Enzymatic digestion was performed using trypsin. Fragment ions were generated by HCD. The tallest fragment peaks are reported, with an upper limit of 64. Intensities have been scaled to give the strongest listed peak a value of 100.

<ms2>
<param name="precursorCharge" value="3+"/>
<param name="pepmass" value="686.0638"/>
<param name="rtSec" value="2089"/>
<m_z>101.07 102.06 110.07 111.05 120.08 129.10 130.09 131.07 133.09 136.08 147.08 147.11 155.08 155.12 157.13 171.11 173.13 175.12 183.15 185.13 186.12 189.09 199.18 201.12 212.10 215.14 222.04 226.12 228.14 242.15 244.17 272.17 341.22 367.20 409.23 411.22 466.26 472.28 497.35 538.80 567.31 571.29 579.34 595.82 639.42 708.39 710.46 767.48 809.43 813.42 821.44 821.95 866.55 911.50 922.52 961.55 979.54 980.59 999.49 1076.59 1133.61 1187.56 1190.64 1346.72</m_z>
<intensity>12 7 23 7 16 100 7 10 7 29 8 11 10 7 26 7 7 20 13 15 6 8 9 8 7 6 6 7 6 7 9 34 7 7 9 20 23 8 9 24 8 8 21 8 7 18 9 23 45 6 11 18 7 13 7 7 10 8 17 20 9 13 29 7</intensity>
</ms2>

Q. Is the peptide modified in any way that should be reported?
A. No, nothing to report.

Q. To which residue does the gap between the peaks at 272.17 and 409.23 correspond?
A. Difference 137.06, in line with histidine (H) (residue mass 137.06).

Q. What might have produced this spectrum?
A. {"KVVAVAAAGVGGPGLTELGHPR": 0.99}

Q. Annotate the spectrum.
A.
809.43 → y7
272.17 → y2
1190.64 → y12
538.80 → y10^2
767.48 → b9
110.07 → imm H
466.26 → y4
579.34 → y5
175.12 → y1
1076.59 → y10
708.39 → y6
821.95 → y18-NH3^2 M+1
821.44 → y18-NH3^2
979.54 → y9
155.08 → GP internal
1133.61 → y11
409.23 → y3
497.35 → b5
710.46 → b8
567.31 → y11^2
595.82 → y12^2
980.59 → b12
922.52 → y8
866.55 → b10
242.15 → AVA internal
171.11 → VA internal
639.42 → b7
102.06 → imm E
341.22 → VAVA internal
1346.72 → y14
212.10 → GGP internal
155.12 → b3-H2O^2
215.14 → LT internal
228.14 → AGV internal

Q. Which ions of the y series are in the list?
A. y1, y2, y3, y4, y5, y6, y7, y8, y9, y10, y11, y12 and y14.